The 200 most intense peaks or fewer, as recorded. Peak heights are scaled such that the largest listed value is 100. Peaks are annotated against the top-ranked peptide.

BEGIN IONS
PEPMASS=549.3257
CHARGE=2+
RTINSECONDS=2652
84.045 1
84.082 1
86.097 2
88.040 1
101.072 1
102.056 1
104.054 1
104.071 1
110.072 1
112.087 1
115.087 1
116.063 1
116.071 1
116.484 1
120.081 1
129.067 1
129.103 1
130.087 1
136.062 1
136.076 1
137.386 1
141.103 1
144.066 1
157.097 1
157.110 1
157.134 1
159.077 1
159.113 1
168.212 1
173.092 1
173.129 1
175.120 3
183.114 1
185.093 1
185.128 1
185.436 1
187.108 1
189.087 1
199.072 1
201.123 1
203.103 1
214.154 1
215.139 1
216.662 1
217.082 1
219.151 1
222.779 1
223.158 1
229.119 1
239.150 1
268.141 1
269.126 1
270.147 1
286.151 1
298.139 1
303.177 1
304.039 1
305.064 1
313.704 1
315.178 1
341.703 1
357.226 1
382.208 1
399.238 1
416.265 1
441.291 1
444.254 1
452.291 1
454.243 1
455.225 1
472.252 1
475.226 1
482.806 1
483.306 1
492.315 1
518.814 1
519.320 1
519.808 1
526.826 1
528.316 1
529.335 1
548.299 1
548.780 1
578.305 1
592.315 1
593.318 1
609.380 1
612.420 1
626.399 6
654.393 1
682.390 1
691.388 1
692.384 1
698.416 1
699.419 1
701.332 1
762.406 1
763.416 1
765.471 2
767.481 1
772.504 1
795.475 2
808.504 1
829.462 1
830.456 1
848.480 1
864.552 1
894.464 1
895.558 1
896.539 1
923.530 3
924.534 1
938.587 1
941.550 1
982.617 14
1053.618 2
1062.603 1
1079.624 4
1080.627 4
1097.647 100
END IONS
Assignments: 175.120: y1; 303.177: y2; 416.265: y3; 626.399: y5; 313.704: y5++; 441.291: y7++; 982.617: y8; 217.082: b2; 472.252: b4; 682.390: b6; 795.475: b7; 923.530: b8; 157.110: y1-H2O; 286.151: y2-NH3; 399.238: y3-NH3; 765.471: y6-NH3; 482.806: y8-H2O++; 199.072: b2-H2O; 298.139: b3-H2O; 454.243: b4-H2O; 455.225: b4-NH3; 88.040: a1; 189.087: a2; 444.254: a4; 654.393: a6; 767.481: a7; 1097.647: p; 357.226: int. TVR; 452.291: int. PLLQ; 84.045: imm. Q-NH3; 86.097: imm. L/I; 101.072: imm. Q; 112.087: imm. R-NH3; 924.534: b8 13C
Top hit: DTVRPLLQR
Assignment confidence: high
Competing matches: none
Formula: C47H84N16O14; Monoisotopic mass: 1096.6353 Da; Bonds covered: 6 of 8; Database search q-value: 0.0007; Measured neutral mass: 1096.637 Da

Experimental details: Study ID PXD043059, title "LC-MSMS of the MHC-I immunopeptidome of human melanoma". The sample originates from Homo sapiens. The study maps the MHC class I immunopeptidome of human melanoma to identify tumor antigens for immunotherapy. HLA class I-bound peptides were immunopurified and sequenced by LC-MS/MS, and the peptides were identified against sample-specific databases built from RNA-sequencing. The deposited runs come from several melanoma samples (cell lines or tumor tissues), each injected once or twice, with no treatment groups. Conditions of this sample: extract: MHC class I immunoprecipitated peptides. Enzyme: none (no digestion step). Acquired on orbitrap.